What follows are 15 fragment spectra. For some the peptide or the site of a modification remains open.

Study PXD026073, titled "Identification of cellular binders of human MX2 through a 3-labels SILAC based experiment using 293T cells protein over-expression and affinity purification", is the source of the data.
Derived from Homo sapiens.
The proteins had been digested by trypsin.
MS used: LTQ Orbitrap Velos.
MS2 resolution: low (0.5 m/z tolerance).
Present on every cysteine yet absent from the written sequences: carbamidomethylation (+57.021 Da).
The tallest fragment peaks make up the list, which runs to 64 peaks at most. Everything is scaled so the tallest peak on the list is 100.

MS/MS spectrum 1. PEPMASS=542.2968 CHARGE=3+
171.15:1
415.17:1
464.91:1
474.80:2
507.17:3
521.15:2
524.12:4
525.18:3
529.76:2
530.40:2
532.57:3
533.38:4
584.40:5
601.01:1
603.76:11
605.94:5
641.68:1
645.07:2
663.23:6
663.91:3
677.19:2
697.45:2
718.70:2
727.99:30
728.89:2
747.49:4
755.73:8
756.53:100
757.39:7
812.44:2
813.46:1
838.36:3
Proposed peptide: IGEDYVK(+8)DLSQLTK(+8)
Match confidence: confident
Mods: a heavy SILAC label on K7 and a heavy SILAC label on K14 | Molecular formula: C59[13C]12H117N13[15N]4O25 | Theoretical neutral mass: 1623.8691 Da | Intensity explained: 67% | From protein: Glycogen phosphorylase, liver form (PYGL, P06737) | Protein positions: 508-521 | Precursor neutral mass: 1623.869 Da
Fragment assignments: y8++ = 474.80, b9++ = 521.15, y5 = 584.40, y10++ = 605.94, y12++ = 727.99, y13-H2O++ = 747.49, y13++ = 756.53, y7 = 812.44

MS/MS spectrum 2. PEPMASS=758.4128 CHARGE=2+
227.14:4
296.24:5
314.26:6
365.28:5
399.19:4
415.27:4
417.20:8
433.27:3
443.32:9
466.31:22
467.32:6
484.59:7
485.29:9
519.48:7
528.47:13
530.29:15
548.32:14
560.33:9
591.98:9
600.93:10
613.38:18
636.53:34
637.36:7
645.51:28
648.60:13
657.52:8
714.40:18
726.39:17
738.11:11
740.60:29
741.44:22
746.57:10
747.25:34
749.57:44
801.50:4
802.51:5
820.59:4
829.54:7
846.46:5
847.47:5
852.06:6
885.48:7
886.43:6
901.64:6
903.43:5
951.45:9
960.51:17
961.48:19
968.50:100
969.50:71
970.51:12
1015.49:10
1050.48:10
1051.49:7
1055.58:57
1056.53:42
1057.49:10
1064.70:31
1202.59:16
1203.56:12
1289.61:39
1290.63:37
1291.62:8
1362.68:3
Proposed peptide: LLSFSPEEFPTLK(+8)
Match confidence: confident
Mods: a heavy SILAC label on K13 | Molecular formula: C66[13C]6H110N12[15N]2O21 | Theoretical neutral mass: 1514.8112 Da | Intensity explained: 61% | From protein: Protein PRRC2B (PRRC2B, Q5JSZ5) | Protein positions: 164-176 | Precursor neutral mass: 1514.811 Da
Fragment assignments: b2 = 227.14, b3-H2O = 296.24, b3 = 314.26, a4 = 433.27, b4-H2O = 443.32, y4 = 466.31, y4 isotope = 467.32, y9++ = 528.47, b5-H2O = 530.29, b5 = 548.32, y5 = 613.38, y11-H2O++ = 636.53, y11++ or b6 = 645.51, p-H2O++ = 749.57, b8-H2O = 885.48, b8 = 903.43, y8-NH3 = 951.45, y8 = 968.50, y8 isotope = 969.50, b9 = 1050.48, b9 isotope = 1051.49, y9 = 1055.58, y9 isotope = 1056.53, y10 = 1202.59, y10 isotope = 1203.56, y11 = 1289.61, y11 isotope = 1290.63

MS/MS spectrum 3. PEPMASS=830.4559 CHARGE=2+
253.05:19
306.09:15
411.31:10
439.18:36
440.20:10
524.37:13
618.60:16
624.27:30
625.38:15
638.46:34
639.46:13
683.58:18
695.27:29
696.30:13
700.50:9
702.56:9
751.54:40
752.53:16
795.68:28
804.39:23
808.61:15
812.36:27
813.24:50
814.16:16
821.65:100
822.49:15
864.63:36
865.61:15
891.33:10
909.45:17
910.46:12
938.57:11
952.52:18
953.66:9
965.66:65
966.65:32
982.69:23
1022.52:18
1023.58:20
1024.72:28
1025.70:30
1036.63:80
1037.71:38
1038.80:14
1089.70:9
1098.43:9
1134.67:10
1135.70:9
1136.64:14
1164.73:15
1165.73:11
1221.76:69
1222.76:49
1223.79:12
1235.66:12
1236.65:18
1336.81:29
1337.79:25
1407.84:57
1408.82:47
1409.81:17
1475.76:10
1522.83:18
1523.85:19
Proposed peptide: HDADGQATLLNLLLR(+10)
Match confidence: confident
Mods: a heavy SILAC label on R15 | Molecular formula: C65[13C]6H120N18[15N]4O23 | Theoretical neutral mass: 1658.8979 Da | Intensity explained: 69% | From protein: 26S proteasome non-ATPase regulatory subunit 3 (PSMD3, O43242) | Protein positions: 242-256 | Precursor neutral mass: 1658.897 Da
Fragment assignments: b2 = 253.05, b3-H2O = 306.09, y3 = 411.31, b4 = 439.18, b4 isotope = 440.20, y4 = 524.37, b6 = 624.27, b6 isotope = 625.38, y5 = 638.46, y5 isotope = 639.46, b7 = 695.27, b7 isotope = 696.30, y6 = 751.54, y6 isotope = 752.53, p-H2O++ = 821.65, y7 = 864.63, y7 isotope = 865.61, b9-H2O = 891.33, b9 = 909.45, b9 isotope = 910.46, y8 = 965.66, y8 isotope = 966.65, b10 = 1022.52, y9 = 1036.63, y9 isotope = 1037.71, b11 = 1136.64, y10 = 1164.73, y10 isotope = 1165.73, y11 = 1221.76, y11 isotope = 1222.76, y12 = 1336.81, y12 isotope = 1337.79, y13 = 1407.84, y13 isotope = 1408.82, b14 = 1475.76, y14 = 1522.83, y14 isotope = 1523.85

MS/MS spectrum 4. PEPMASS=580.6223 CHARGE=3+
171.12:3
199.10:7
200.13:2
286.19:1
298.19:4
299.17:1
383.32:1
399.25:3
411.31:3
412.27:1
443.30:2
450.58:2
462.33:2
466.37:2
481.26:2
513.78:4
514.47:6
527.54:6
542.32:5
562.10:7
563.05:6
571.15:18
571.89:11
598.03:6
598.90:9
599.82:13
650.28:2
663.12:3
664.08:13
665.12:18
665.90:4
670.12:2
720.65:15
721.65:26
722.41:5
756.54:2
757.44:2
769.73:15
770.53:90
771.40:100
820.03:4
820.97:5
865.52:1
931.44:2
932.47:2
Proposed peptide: VVVLMGSTSDLGHCEK(+8)
Match confidence: fairly confident
Mods: a heavy SILAC label on K16 | Molecular formula: C66[13C]6H122N18[15N]2O25S2 | Theoretical neutral mass: 1738.8473 Da | Intensity explained: 46% | From protein: Bifunctional phosphoribosylaminoimidazole carboxylase/phosphoribosylaminoimidazole succinocarboxamide synthetase (PAICS, P22234) | Protein positions: 268-283 | Precursor neutral mass: 1738.845 Da
Fragment assignments: a2 = 171.12, b2 = 199.10, b3 = 298.19, b4 = 411.31, b5 = 542.32, y10++ = 571.15, y11++ = 599.82, y12++ = 665.12, y13++ = 721.65, y14++ = 771.40, y15++ = 820.97

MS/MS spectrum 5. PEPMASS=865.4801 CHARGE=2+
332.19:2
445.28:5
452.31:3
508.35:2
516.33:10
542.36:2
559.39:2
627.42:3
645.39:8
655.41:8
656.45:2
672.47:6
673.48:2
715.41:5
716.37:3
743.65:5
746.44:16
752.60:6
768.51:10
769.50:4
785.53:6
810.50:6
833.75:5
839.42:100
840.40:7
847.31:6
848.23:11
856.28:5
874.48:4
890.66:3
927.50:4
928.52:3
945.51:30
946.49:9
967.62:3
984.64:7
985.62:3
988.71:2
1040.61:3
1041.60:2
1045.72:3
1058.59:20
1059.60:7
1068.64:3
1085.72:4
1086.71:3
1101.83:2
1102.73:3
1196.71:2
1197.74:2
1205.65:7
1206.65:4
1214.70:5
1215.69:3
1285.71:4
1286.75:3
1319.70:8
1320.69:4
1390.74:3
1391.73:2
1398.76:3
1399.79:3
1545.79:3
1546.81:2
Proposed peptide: ILLANFLAQTEALM(ox)R(+10)
Match confidence: confident
Mods: oxidation on M14 and a heavy SILAC label on R15 | Molecular formula: C71[13C]6H130N16[15N]4O22S | Theoretical neutral mass: 1728.9472 Da | Intensity explained: 82% | From protein: Glucose-6-phosphate isomerase (GPI, P06744) | Protein positions: 424-438 | Precursor neutral mass: 1728.946 Da
Fragment assignments: y2 = 332.19, y3 = 445.28, b5-NH3 = 508.35, y4 = 516.33, y5-H2O = 627.42, y5 = 645.39, b6-NH3 = 655.41, b6-NH3 isotope = 656.45, b6 = 672.47, b6 isotope = 673.48, y6 = 746.44, y13++ = 752.60, b7-NH3 = 768.51, b7-NH3 isotope = 769.50, b7 = 785.53, b8-NH3 = 839.42, b8-NH3 isotope = 840.40, y7 = 874.48, y8-H2O = 927.50, y8 = 945.51, y8 isotope = 946.49, b9-NH3 = 967.62, b9 = 984.64, b9 isotope = 985.62, y9-H2O = 1040.61, y9 = 1058.59, y9 isotope = 1059.60, b10-NH3 = 1068.64, b10 = 1085.72, b10 isotope = 1086.71, b11-H2O = 1196.71, y10 = 1205.65, y10 isotope = 1206.65, b11 = 1214.70, b11 isotope = 1215.69, b12 = 1285.71, b12 isotope = 1286.75, y11 = 1319.70, y11 isotope = 1320.69, y12 = 1390.74, y12 isotope = 1391.73, b13 = 1398.76, b13 isotope = 1399.79, b14 = 1545.79, b14 isotope = 1546.81

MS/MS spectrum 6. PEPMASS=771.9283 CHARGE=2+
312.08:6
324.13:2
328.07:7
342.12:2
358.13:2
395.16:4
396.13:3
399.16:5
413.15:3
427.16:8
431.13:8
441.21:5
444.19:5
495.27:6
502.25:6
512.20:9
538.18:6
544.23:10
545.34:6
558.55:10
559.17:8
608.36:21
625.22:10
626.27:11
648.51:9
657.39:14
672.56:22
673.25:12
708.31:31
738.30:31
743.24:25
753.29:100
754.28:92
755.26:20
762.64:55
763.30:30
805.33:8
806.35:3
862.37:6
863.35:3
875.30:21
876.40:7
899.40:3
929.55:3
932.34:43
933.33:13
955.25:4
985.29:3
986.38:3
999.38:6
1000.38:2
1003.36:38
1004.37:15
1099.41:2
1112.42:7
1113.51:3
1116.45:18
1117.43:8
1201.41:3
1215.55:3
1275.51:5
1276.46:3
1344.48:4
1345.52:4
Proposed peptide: VVEVLAGHGHLYSR(+6)
Match confidence: confident
Mods: a heavy SILAC label on R14 | Molecular formula: C63[13C]6H109N21O19 | Theoretical neutral mass: 1541.8410 Da | Intensity explained: 48% | From protein: Fatty acid synthase (FASN, P49327) | Protein positions: 1242-1255 | Precursor neutral mass: 1541.842 Da
Fragment assignments: b3 = 328.07, a4 = 399.16, y3-H2O = 413.15, b4 = 427.16, y3 = 431.13, y9++ = 502.25, a5 = 512.20, y4 = 544.23, y10++ = 558.55, y11++ = 608.36, y12++ or b13-H2O++ = 673.25, y6 = 738.30, p-H2O++ = 762.64, b8 = 805.33, b8 isotope = 806.35, b9 = 862.37, b9 isotope = 863.35, y7 = 875.30, y7 isotope = 876.40, y8 = 932.34, y8 isotope = 933.33, y9-H2O = 985.29, b10 = 999.38, b10 isotope = 1000.38, y9 = 1003.36, y9 isotope = 1004.37, y10-NH3 = 1099.41, b11 = 1112.42, b11 isotope = 1113.51, y10 = 1116.45, y10 isotope = 1117.43, y11 = 1215.55, b12 = 1275.51, b12 isotope = 1276.46

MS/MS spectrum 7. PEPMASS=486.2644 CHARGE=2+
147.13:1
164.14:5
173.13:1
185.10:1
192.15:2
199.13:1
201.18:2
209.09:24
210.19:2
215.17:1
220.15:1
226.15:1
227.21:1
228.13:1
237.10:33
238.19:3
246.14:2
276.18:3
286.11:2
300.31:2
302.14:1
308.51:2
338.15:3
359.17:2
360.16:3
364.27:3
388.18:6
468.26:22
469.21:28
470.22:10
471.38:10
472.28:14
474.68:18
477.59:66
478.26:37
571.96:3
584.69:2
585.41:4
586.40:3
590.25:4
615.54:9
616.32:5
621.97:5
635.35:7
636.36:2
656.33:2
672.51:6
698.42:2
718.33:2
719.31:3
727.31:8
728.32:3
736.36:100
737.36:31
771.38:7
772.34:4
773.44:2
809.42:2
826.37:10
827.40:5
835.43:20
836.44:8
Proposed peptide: VQMLLSDR(+10)
Match confidence: tentative
Precursor neutral mass: 970.514 Da
Fragment assignments: y2 = 300.31, b3 = 359.17, b4 = 472.28, p-H2O++ = 477.59, b5 = 585.41, b6 = 672.51, y6-NH3 = 727.31, y6-NH3 isotope = 728.32

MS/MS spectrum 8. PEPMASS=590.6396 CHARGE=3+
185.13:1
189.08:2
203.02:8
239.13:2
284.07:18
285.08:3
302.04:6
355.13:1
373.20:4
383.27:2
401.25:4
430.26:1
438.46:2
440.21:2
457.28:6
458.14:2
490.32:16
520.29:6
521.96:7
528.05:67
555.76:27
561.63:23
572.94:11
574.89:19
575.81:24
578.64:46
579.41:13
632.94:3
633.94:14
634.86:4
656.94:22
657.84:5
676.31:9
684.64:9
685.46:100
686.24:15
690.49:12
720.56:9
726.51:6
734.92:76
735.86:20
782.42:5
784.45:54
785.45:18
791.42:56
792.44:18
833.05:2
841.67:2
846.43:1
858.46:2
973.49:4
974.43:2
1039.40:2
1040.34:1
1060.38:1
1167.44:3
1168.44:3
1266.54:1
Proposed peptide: LAEYKCNTNTAIELK isolated at M+2
Match confidence: tentative
Precursor neutral mass: 1768.897 Da (M+2 peak)
Fragment assignments: b2 = 185.13, b7++ = 440.21, b11++ = 633.94, b12++ = 690.49, b11 = 1266.54

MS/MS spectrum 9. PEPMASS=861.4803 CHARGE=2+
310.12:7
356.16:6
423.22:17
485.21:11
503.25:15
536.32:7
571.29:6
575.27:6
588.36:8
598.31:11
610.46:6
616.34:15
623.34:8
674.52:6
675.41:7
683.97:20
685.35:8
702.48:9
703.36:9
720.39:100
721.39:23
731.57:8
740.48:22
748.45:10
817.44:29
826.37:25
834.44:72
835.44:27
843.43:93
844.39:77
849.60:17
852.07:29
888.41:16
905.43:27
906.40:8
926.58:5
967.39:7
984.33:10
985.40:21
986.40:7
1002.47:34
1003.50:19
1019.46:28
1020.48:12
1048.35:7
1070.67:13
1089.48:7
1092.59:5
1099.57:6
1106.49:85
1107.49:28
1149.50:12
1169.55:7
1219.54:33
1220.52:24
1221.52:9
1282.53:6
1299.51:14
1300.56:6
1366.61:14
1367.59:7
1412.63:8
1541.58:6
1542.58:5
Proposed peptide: ELLFLSNANPSLLER(+6)
Match confidence: confident
Mods: a heavy SILAC label on R15 | Molecular formula: C71[13C]6H126N20O24 | Theoretical neutral mass: 1720.9455 Da | Intensity explained: 70% | From protein: Small ribosomal subunit protein mS29 (DAP3, P51398) | Protein positions: 379-393 | Precursor neutral mass: 1720.946 Da
Fragment assignments: y2 = 310.12, b3 = 356.16, y3 = 423.22, b4-H2O = 485.21, b4 = 503.25, y4 = 536.32, a5 = 588.36, b5-H2O = 598.31, y11++ = 610.46, b5 = 616.34, y5 = 623.34, a6 = 675.41, y12++ = 683.97, b6-H2O = 685.35, b6 = 703.36, y6 = 720.39, y6 isotope = 721.39, y13-H2O++ = 731.57, y13++ = 740.48, b7 = 817.44, y7 = 834.44, y7 isotope = 835.44, b8 = 888.41, y8 = 905.43, y8 isotope = 906.40, b9-NH3 = 985.40, b9-NH3 isotope = 986.40, b9 = 1002.47, b9 isotope = 1003.50, y9 = 1019.46, y9 isotope = 1020.48, y10-NH3 = 1089.48, b10 = 1099.57, y10 = 1106.49, y10 isotope = 1107.49, b11-NH3 = 1169.55, y11 = 1219.54, y11 isotope = 1220.52, b12-NH3 = 1282.53, b12 = 1299.51, b12 isotope = 1300.56, y12 = 1366.61, y12 isotope = 1367.59, b13 = 1412.63

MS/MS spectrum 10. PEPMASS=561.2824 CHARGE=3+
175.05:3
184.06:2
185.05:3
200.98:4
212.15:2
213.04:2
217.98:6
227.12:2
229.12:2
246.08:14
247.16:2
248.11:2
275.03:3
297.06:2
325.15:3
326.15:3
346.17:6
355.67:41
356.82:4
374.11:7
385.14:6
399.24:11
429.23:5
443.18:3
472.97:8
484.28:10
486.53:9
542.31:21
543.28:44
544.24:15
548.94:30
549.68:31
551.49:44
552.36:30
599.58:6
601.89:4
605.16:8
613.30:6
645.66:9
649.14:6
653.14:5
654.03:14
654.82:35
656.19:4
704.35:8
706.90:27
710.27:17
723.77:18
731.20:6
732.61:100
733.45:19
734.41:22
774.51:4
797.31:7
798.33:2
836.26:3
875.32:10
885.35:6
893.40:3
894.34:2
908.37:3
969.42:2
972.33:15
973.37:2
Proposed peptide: GCGVVK(+8)FESPEVAER(+10)
Match confidence: confident
Mods: a heavy SILAC label on K6 and a heavy SILAC label on R15 | Molecular formula: C59[13C]12H114N14[15N]6O24S | Theoretical neutral mass: 1680.8260 Da | Intensity explained: 46% | From protein: Heterogeneous nuclear ribonucleoprotein M (HNRNPM, P52272) | Protein positions: 693-707 | Precursor neutral mass: 1680.825 Da
Fragment assignments: y1 = 185.05, b2 = 217.98, b3 = 275.03, y6++ = 355.67, b4 = 374.11, y3 = 385.14, y7++ = 399.24, b8++ = 443.18, y4 = 484.28, b9++ = 486.53, y14+++ = 542.31, y10++ = 605.16, y5 = 613.30, y11++ = 654.82, y12++ = 704.35, y6 = 710.27, y13-H2O++ = 723.77, y13++ = 732.61, y7 = 797.31, y7 isotope = 798.33, b8 = 885.35, y8-H2O = 908.37, b9 = 972.33, b9 isotope = 973.37

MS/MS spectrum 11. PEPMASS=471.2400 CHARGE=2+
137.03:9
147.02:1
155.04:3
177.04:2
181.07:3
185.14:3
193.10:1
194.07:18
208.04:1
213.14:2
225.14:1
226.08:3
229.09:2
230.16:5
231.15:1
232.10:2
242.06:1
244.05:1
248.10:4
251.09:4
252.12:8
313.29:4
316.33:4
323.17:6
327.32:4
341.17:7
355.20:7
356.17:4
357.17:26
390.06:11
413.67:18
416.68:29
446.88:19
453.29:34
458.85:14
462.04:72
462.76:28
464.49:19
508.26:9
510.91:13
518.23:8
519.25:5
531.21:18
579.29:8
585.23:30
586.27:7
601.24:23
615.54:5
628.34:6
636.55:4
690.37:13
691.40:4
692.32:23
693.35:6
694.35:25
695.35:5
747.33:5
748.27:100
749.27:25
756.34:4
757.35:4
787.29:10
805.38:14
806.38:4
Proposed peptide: GK(+8)FEDMAK(+8)
Match confidence: confident
Mods: a heavy SILAC label on K2 and a heavy SILAC label on K8 | Molecular formula: C28[13C]12H64N6[15N]4O13S | Theoretical neutral mass: 940.4659 Da | Intensity explained: 45% | Precursor neutral mass: 940.465 Da
Fragment assignments: y1-H2O = 137.03, y1 = 155.04, b2-NH3 = 177.04, b2 = 194.07, y2 = 226.08, a3 = 313.29, b3-H2O = 323.17, b3 = 341.17, y3 = 357.17, p-H2O++ = 462.04, b5 = 585.23, b5 isotope = 586.27, y5 = 601.24, y6 = 748.27, y6 isotope = 749.27, b7 = 787.29

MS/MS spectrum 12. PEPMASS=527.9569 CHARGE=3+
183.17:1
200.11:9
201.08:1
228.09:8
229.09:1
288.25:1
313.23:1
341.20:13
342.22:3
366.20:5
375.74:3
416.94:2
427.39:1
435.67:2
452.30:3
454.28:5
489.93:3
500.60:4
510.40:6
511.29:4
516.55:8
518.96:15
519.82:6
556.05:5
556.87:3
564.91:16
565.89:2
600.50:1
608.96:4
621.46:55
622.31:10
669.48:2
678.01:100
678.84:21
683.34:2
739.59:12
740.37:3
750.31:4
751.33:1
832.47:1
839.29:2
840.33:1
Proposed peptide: NLLIQNK(+8)PGDDPNK(+8)
Match confidence: fairly confident
Mods: a heavy SILAC label on K7 and a heavy SILAC label on K14 | Molecular formula: C55[13C]12H112N16[15N]4O23 | Theoretical neutral mass: 1580.8493 Da | Intensity explained: 66% | From protein: Nuclear pore complex protein Nup214 (NUP214, P35658) | Protein positions: 66-79 | Precursor neutral mass: 1580.849 Da
Fragment assignments: a2 = 200.11, b2 = 228.09, b3 = 341.20, y3 = 366.20, y7++ = 375.74, b4 = 454.28, y13+++ = 489.93, y9++ = 500.60, y10++ = 564.91, b11++ = 608.96, y11++ = 621.46, y12++ = 678.01, y7 = 750.31, y7 isotope = 751.33, b7 = 832.47

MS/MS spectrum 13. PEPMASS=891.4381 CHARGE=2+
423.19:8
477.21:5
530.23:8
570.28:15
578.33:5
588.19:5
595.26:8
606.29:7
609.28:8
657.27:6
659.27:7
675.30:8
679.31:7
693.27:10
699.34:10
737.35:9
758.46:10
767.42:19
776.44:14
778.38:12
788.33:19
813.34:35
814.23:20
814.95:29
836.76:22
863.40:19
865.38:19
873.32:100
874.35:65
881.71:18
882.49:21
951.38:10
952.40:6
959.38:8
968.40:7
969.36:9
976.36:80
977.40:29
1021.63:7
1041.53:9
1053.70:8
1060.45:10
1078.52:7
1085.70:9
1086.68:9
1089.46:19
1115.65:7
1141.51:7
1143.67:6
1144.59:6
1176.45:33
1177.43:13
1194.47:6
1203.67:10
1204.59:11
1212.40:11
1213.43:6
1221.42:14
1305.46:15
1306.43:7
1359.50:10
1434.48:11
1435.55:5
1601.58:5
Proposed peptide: TFVEESIYNEFLER(+6)
Match confidence: confident
Mods: a heavy SILAC label on R14 | Molecular formula: C75[13C]6H118N18O27 | Theoretical neutral mass: 1780.8615 Da | Intensity explained: 49% | From protein: Aldehyde dehydrogenase X, mitochondrial (ALDH1B1, P30837) | Protein positions: 325-338 | Precursor neutral mass: 1780.862 Da
Fragment assignments: y3 = 423.19, b4 = 477.21, y4 = 570.28, b5-H2O = 588.19, b5 = 606.29, b6-H2O = 675.30, b6 = 693.27, y5 = 699.34, y12++ = 767.42, b7-H2O = 788.33, y6 = 813.34, y6 isotope = 814.23, p-H2O++ = 882.49, b8-H2O = 951.38, b8-H2O isotope = 952.40, y7-NH3 = 959.38, b8 = 969.36, y7 = 976.36, y7 isotope = 977.40, y8 = 1089.46, y9 = 1176.45, y9 isotope = 1177.43, b10-H2O = 1194.47, b10 = 1212.40, b10 isotope = 1213.43, y10 = 1305.46, y10 isotope = 1306.43, b11 = 1359.50, y11 = 1434.48, y11 isotope = 1435.55, b13 = 1601.58

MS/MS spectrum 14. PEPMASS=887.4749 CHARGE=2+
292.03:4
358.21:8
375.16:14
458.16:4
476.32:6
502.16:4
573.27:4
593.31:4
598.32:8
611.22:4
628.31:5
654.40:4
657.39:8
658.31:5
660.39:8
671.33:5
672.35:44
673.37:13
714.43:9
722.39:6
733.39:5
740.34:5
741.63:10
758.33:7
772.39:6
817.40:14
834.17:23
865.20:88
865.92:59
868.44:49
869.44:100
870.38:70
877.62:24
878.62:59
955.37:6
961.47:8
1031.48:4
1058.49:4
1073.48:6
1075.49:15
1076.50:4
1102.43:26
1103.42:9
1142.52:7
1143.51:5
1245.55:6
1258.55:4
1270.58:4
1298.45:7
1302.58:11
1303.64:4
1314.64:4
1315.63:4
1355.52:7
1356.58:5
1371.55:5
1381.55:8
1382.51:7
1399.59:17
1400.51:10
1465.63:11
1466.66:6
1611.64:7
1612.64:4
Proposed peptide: YQYGGLNSGR(+6)PVTPPR(+6)
Match confidence: fairly confident
Mods: a heavy SILAC label on R10 and a heavy SILAC label on R16 | Molecular formula: C66[13C]12H120N24O23 | Theoretical neutral mass: 1772.9361 Da | Intensity explained: 45% | From protein: Serine/threonine-protein phosphatase PP1-beta catalytic subunit (PPP1CB, P62140) | Protein positions: 304-319 | Precursor neutral mass: 1772.935 Da
Fragment assignments: b2 = 292.03, y3-NH3 = 358.21, y3 = 375.16, y4-H2O = 458.16, y4 = 476.32, y13++ = 660.39, y6 = 672.35, y6 isotope = 673.37, y7-NH3 = 817.40, b8-H2O = 865.20, p-H2O++ = 878.62, y9-NH3 = 961.47, y10-NH3 = 1075.49, y10-NH3 isotope = 1076.50, b10 = 1102.43, b10 isotope = 1103.42, y12-NH3 = 1245.55, a12 = 1270.58, b12 = 1298.45, y13-NH3 = 1302.58, y13-NH3 isotope = 1303.64, a13 = 1371.55, b13-H2O = 1381.55, b13 = 1399.59, b13 isotope = 1400.51, y14-NH3 = 1465.63, y14-NH3 isotope = 1466.66

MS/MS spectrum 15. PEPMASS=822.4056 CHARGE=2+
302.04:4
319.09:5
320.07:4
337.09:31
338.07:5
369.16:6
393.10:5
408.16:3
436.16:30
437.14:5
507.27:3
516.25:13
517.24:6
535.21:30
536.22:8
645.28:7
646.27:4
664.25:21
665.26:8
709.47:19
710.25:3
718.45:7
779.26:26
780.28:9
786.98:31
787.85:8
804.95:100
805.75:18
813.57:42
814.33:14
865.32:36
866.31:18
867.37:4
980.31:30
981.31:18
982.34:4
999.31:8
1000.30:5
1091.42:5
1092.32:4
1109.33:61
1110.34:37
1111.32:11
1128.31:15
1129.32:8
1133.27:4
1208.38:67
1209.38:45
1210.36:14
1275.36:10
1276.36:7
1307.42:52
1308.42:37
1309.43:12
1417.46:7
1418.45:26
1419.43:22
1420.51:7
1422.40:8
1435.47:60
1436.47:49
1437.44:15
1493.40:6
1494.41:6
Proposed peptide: AHQVVEDGYEFFAK(+4)
Match confidence: confident
Mods: a SILAC label on K14 | Molecular formula: C76H102[2H]4N18O23 | Theoretical neutral mass: 1642.7929 Da | Intensity explained: 78% | Precursor neutral mass: 1642.797 Da
Fragment assignments: b3-H2O = 319.09, b3 = 337.09, y3 = 369.16, a4 = 408.16, b4 = 436.16, b4 isotope = 437.14, a5 = 507.27, y4 = 516.25, b5 = 535.21, b5 isotope = 536.22, y5 = 645.28, b6 = 664.25, b6 isotope = 665.26, y12-H2O++ = 709.47, y12++ = 718.45, b7 = 779.26, b7 isotope = 780.28, y13++ = 786.98, p-H2O++ = 813.57, y7 = 865.32, y7 isotope = 866.31, y8 = 980.31, b9 = 999.31, b9 isotope = 1000.30, y9-H2O = 1091.42, y9 = 1109.33, y9 isotope = 1110.34, b10 = 1128.31, b10 isotope = 1129.32, y10 = 1208.38, y10 isotope = 1209.38, b11 = 1275.36, b11 isotope = 1276.36, y11 = 1307.42, y11 isotope = 1308.42, y12-H2O = 1417.46, y12-NH3 = 1418.45, y12-NH3 isotope = 1419.43, b12 = 1422.40, y12 = 1435.47, y12 isotope = 1436.47, b13 = 1493.40, b13 isotope = 1494.41